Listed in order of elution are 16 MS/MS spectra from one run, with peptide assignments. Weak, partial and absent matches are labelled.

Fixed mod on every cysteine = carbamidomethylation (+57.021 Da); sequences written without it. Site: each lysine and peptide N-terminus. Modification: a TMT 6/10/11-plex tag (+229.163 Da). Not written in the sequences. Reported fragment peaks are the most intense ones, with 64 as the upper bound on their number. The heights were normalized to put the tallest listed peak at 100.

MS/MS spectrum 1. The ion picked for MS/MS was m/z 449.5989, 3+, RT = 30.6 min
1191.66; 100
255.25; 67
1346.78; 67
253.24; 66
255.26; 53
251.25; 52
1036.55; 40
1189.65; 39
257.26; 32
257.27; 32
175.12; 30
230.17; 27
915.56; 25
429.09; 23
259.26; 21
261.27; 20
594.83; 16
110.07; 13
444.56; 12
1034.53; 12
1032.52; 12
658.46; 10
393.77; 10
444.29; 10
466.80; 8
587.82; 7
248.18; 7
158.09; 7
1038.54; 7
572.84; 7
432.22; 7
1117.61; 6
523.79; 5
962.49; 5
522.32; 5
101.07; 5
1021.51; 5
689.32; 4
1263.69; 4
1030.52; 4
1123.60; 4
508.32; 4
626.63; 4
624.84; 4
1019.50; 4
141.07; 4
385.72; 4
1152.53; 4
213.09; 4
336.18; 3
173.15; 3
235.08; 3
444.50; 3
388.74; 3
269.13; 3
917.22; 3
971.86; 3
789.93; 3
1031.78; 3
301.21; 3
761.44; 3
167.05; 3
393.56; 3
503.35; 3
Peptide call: AKQEQER, fairly high, 90%
PTMs: only the fixed ones; Elemental formula: C51[13C]8H101N15[15N]2O18; From protein: RNA polymerase-associated protein CTR9 homolog (A0A3Q2EC25); Organism: Cyprinodon variegatus
Interpreted peaks: imm Q at 101.07; y1-17 at 158.09; y1 at 175.12; intact tag at 230.17; b1 at 301.21; b3^2+ at 393.77; y3 at 432.22; b5^2+ at 522.32; y6^2+ at 523.79; b2 at 658.46; y5 at 689.32; b4 at 915.56; parent at 1346.78

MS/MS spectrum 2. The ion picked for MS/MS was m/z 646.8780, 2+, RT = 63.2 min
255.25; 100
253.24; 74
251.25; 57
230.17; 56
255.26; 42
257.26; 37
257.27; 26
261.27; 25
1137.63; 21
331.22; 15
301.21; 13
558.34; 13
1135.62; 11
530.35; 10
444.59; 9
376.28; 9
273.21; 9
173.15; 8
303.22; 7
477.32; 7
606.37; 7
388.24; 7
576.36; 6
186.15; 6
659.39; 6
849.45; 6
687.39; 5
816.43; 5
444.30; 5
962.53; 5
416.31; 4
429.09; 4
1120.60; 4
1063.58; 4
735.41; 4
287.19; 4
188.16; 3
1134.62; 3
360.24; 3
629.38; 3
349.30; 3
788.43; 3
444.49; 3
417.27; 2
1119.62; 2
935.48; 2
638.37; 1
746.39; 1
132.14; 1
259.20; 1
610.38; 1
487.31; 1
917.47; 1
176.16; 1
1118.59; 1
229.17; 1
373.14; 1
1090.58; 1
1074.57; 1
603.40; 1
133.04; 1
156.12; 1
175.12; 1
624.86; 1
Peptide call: TLNEETK, fairly high, 90%
PTMs: only the fixed ones; Elemental formula: C50[13C]8H99N11[15N]2O19; From protein: ATPase family AAA domain containing 3A (A0A3Q2EJQ0); Organism: Cyprinodon variegatus
Interpreted peaks: intact tag at 230.17; a1 at 303.22; b1 at 331.22; y1 at 376.28; a2 at 416.31; b2 at 444.30; y2 at 477.32; a3 at 530.35; b3 at 558.34; y3 at 606.37; parent-17^2+ at 638.37; a4 at 659.39; b4 at 687.39; y4 at 735.41; a5 at 788.43; b5 at 816.43; y5 at 849.45; b6 at 917.47; y6 at 962.53

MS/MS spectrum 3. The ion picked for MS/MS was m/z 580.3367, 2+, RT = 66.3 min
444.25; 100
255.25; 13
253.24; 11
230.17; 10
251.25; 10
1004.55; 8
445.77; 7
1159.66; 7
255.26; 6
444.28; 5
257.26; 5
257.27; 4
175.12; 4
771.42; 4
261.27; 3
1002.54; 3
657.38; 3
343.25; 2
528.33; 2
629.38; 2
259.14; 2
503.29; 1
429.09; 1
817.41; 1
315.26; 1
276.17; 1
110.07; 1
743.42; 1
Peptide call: LANENITR, fairly high, 90%
PTMs: only the fixed ones; Elemental formula: C46[13C]4H87N14[15N]O16
Interpreted peaks: y1 at 175.12; intact tag at 230.17; y2-17 at 259.14; y2 at 276.17; a1 at 315.26; b1 at 343.25; y4 at 503.29; b3 at 528.33; a4 at 629.38; b4 at 657.38; a5 at 743.42; b5 at 771.42; y7 at 817.41; parent at 1159.66

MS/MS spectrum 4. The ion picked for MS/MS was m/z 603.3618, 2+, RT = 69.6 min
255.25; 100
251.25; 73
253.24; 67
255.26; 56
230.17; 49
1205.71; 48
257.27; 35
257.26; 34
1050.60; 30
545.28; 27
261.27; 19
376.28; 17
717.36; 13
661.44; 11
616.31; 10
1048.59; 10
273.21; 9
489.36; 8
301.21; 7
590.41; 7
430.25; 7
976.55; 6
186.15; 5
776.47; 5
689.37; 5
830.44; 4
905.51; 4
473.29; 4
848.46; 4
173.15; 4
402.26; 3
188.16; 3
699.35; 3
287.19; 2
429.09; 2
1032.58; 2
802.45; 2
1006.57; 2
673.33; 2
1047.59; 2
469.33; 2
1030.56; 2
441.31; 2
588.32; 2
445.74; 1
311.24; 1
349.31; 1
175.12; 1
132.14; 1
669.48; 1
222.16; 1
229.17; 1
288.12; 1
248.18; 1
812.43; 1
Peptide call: AEDATLK, fairly high, 95%
PTMs: only the fixed ones; Elemental formula: C47[13C]8H94N10[15N]2O17; From protein: Methylmalonate-semialdehyde/malonate-semialdehyde dehydrogenase [acylating], mitochondrial (A0A3Q2EJU0); Organism: Cyprinodon variegatus
Interpreted peaks: intact tag at 230.17; a1 at 273.21; b1 at 301.21; y1 at 376.28; a2 at 402.26; b2 at 430.25; y2 at 489.36; b3 at 545.28; a4 at 588.32; y3 at 590.41; b4 at 616.31; y4 at 661.44; a5 at 689.37; b5-18 at 699.35; b5 at 717.36; y5 at 776.47; a6 at 802.45; b6-18 at 812.43; b6 at 830.44; y6 at 905.51; parent at 1205.71

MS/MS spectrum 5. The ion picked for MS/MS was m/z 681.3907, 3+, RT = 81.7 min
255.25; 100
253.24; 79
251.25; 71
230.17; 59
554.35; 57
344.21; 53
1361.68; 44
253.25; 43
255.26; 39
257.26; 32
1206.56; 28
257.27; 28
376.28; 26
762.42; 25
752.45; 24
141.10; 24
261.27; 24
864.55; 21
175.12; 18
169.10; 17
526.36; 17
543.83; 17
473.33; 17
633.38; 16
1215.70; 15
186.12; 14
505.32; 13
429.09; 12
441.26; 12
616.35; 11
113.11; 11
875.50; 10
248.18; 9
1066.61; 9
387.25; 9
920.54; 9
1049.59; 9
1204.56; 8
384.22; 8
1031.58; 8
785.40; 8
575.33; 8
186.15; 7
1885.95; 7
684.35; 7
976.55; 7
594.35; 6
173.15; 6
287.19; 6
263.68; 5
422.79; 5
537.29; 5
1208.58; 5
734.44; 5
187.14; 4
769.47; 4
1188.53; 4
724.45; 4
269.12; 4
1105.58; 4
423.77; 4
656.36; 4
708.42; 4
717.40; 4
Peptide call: no confident match

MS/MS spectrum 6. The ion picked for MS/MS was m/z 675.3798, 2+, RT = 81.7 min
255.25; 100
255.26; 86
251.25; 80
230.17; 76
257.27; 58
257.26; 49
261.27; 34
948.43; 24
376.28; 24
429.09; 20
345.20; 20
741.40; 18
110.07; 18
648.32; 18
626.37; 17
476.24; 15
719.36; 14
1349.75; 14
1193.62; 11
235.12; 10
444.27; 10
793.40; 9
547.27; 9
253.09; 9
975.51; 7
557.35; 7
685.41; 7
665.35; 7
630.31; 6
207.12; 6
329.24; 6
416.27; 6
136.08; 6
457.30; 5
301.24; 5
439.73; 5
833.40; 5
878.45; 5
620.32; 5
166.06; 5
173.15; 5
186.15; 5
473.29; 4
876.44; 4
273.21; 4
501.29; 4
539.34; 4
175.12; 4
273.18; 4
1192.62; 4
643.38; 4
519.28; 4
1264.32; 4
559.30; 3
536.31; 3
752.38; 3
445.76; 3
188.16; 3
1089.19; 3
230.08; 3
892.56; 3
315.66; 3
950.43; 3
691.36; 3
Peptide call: DVLQECK, medium, 80%
Interpreted peaks: intact tag at 230.17; b1 at 345.20; y1 at 376.28; a2 at 416.27; b2 at 444.27; y2-17 at 519.28; y2 at 536.31; b3-18 at 539.34; b3 at 557.35; y3-17 at 648.32; y3 at 665.35; b4 at 685.41; y4 at 793.40; parent at 1349.75

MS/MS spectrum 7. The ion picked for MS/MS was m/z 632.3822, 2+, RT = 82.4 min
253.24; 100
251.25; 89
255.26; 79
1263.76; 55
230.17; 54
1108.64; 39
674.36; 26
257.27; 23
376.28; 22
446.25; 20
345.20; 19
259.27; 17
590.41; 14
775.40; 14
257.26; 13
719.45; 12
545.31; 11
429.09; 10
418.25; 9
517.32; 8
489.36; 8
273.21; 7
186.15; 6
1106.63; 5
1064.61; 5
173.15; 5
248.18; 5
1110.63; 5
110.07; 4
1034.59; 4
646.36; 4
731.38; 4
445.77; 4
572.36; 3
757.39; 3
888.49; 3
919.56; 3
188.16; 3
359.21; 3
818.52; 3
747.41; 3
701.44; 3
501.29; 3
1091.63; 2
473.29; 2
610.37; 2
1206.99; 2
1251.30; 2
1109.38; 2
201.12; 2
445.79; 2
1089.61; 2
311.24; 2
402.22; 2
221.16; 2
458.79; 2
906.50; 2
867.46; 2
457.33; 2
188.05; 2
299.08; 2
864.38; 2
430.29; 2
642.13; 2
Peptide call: DTVETLK, fairly high, 95%
PTMs: only the fixed ones; Elemental formula: C50[13C]8H100N10[15N]2O18; From protein: EGF-like domain-containing protein (A0A3Q2DQZ9); Organism: Cyprinodon variegatus
Interpreted peaks: intact tag at 230.17; b1 at 345.20; y1 at 376.28; a2 at 418.25; b2 at 446.25; y2 at 489.36; a3 at 517.32; b3 at 545.31; y3 at 590.41; a4 at 646.36; b4 at 674.36; y4-18 at 701.44; y4 at 719.45; a5 at 747.41; b5-18 at 757.39; b5 at 775.40; y5 at 818.52; b6 at 888.49; y6 at 919.56; parent at 1263.76

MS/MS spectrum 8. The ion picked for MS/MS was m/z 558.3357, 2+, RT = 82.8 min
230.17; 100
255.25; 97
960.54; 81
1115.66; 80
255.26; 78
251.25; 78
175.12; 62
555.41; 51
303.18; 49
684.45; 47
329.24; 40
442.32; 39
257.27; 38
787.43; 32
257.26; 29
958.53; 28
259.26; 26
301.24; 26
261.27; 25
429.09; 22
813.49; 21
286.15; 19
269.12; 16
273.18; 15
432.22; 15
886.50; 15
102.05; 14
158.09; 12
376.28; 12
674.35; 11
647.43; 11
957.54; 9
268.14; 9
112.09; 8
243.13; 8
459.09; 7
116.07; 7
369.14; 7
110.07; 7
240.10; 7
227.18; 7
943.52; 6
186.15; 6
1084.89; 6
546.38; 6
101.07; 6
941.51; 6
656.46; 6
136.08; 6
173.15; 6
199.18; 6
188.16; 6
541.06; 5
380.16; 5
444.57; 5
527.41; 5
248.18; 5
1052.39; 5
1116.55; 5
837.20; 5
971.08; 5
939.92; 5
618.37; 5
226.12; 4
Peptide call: VLLEEQR, medium, 80%
Interpreted peaks: imm Q at 101.07; imm E at 102.05; imm R-17 at 112.09; y1-17 at 158.09; y1 at 175.12; intact tag at 230.17; y2-17 at 286.15; a1 at 301.24; y2 at 303.18; b1 at 329.24; y3 at 432.22; b2 at 442.32; a3 at 527.41; b3 at 555.41; a4 at 656.46; y5 at 674.35; b4 at 684.45; y6 at 787.43; b5 at 813.49; parent at 1115.66

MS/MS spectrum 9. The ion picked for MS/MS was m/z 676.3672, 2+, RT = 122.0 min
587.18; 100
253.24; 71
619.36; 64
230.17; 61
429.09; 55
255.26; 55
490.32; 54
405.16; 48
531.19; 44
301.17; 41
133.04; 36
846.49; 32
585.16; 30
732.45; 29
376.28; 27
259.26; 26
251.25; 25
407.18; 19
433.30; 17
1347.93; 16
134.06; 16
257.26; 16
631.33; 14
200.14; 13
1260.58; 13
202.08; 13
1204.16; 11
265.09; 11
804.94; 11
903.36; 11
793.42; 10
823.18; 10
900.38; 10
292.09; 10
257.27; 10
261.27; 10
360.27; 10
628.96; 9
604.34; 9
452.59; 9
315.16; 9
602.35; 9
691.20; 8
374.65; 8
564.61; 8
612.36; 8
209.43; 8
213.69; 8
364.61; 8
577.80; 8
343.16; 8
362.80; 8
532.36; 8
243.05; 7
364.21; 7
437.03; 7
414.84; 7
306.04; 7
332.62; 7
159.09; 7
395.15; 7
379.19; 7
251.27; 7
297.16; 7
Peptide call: unknown

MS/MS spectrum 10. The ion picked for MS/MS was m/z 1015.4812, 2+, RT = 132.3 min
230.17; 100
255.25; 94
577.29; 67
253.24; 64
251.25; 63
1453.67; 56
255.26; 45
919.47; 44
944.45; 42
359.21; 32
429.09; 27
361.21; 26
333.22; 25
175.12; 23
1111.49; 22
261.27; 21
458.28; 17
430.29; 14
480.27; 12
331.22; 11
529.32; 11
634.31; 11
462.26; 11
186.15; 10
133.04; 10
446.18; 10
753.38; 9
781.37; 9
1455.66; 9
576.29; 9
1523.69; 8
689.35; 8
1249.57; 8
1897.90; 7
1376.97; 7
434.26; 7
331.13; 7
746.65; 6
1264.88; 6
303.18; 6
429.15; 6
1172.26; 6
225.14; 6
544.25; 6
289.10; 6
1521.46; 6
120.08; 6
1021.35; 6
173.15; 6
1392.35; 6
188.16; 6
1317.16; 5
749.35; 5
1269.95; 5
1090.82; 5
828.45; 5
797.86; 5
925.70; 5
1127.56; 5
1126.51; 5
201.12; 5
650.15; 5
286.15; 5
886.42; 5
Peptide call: MTNGFSGADLTEICQR via the M+1 peak, fairly high, 85%
PTMs: only the fixed ones; Elemental formula: C81[13C]4H138N23[15N]O29S2
Interpreted peaks: imm F at 120.08; imm C(cam) at 133.04; y1 at 175.12; intact tag at 230.17; y2-17 at 286.15; y2 at 303.18; internal-SGAD at 331.13; a1 at 333.22; b1 at 361.21; a2 at 434.26; y3-17 at 446.18; b2 at 462.26; y7 at 919.47; y11 at 1249.57

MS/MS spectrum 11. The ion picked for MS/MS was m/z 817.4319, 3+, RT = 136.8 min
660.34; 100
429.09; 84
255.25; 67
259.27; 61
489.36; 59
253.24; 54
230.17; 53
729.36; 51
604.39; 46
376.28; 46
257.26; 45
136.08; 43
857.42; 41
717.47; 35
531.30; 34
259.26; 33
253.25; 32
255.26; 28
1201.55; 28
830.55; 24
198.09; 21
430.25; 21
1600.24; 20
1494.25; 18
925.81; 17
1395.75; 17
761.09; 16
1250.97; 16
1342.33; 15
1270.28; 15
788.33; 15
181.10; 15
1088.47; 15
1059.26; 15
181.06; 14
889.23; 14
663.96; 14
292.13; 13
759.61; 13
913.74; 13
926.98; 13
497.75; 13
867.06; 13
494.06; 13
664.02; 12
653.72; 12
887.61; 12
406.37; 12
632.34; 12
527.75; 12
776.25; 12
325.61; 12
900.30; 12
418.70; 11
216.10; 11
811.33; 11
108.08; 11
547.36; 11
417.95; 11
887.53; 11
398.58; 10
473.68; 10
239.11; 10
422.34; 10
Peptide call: no confident match

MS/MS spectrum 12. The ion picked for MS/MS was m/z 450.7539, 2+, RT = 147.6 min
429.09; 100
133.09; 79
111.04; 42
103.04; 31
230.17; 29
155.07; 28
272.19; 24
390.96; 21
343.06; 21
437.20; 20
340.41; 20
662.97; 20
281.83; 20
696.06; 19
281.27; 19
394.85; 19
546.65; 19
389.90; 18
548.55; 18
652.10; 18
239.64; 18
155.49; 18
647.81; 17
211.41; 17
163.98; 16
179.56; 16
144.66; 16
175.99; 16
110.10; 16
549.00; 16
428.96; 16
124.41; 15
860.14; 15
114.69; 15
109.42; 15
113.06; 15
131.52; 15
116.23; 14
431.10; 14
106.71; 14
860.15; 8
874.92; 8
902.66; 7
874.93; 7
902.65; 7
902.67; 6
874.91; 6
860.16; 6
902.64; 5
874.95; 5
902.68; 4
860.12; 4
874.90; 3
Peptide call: none found

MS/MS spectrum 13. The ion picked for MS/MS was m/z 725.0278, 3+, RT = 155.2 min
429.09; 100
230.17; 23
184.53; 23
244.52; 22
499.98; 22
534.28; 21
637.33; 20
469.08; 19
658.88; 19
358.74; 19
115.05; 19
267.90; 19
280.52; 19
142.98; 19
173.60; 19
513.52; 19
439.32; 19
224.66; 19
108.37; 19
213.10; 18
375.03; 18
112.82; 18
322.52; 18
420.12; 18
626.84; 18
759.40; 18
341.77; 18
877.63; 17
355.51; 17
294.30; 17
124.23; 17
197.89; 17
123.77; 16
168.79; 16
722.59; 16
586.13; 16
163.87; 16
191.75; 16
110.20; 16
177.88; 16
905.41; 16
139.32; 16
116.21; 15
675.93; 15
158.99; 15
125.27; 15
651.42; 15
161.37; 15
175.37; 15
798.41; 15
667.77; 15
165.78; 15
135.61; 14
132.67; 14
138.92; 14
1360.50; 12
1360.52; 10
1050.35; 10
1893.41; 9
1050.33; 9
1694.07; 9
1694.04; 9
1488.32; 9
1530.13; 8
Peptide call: unassigned

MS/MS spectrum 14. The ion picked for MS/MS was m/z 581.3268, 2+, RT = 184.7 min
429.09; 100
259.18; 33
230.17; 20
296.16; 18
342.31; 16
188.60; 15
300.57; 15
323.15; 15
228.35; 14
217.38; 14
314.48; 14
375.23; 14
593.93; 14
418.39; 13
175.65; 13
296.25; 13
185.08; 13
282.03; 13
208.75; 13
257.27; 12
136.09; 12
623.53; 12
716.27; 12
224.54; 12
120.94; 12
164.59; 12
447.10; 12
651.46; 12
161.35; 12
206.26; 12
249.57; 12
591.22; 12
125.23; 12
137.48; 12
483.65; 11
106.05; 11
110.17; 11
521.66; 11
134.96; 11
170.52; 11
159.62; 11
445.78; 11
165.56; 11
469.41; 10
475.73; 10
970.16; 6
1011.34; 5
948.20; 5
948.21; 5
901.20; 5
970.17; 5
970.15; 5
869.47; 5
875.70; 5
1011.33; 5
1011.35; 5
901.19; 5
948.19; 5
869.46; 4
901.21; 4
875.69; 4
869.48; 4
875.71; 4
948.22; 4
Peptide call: no reliable match

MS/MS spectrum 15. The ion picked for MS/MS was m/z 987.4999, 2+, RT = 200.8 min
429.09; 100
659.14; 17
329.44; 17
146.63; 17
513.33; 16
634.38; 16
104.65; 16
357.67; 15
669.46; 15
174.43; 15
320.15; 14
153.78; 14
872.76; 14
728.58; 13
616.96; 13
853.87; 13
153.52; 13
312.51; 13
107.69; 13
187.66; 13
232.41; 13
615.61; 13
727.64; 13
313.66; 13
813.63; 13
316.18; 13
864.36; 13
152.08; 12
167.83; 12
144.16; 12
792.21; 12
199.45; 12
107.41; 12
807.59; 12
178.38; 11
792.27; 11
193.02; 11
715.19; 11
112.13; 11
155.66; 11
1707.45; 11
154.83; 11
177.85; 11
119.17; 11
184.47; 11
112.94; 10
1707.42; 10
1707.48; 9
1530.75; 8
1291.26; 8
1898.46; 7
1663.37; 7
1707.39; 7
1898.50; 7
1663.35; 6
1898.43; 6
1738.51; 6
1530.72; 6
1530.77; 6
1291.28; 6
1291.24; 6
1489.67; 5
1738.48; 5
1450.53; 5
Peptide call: no peptide assigned

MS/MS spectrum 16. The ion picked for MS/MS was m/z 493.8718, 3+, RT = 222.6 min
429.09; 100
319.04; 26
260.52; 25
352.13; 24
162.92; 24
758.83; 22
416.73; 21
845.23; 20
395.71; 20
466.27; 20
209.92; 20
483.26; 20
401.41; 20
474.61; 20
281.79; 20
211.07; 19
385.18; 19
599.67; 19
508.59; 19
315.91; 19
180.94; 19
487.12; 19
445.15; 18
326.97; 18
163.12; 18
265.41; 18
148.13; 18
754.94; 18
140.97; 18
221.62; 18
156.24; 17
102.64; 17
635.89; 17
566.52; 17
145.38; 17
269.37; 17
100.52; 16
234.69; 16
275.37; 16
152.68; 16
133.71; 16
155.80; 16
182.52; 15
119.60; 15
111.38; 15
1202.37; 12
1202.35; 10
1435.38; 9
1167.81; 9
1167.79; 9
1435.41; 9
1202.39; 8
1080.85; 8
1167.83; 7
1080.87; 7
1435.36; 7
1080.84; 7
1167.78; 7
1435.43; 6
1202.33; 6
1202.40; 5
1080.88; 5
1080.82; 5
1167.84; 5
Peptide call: none found

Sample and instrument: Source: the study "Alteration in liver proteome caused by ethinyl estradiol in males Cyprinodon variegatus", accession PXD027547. Sample from Cyprinodon variegatus. Liver proteins extracted in urea/thiourea/CHAPS by sonication, acetone precipitated, trypsin digested, TMT10-plex labelled, pooled, high-pH reversed-phase fractionated into 8 fractions; nanoLC (EASY-nLC) ESI-MS/MS on LTQ Orbitrap Elite. Conditions of this sample: run type: fraction series; material: liver; sex: male; TMT mix: 5 ethinyl estradiol 100 ng/L pools and 5 solvent control (DMSO) pools; time: 7 days exposure. The proteins were cleaved with trypsin. For these measurements the instrument was LTQ Orbitrap Elite.